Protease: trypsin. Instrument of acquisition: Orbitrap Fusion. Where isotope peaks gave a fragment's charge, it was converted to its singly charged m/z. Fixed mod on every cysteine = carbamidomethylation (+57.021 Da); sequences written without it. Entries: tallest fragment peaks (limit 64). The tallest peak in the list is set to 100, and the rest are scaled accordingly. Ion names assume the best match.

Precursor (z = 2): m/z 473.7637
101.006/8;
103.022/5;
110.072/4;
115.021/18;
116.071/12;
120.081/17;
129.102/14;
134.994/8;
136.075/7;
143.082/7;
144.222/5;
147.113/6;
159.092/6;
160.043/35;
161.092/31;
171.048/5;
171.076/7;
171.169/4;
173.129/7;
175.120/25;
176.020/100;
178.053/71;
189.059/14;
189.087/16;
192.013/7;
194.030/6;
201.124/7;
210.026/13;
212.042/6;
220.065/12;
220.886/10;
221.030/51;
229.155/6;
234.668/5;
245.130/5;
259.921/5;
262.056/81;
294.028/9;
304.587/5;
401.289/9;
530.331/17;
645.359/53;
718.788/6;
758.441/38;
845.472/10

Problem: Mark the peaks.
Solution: 175.120 y1, 401.289 y3, 530.331 y4, 645.359 y5, 758.441 y6, 845.472 y7, 189.087 b2, 171.076 b2-H2O, 161.092 a2

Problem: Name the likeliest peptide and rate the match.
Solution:
1. TSLDELIR | 99%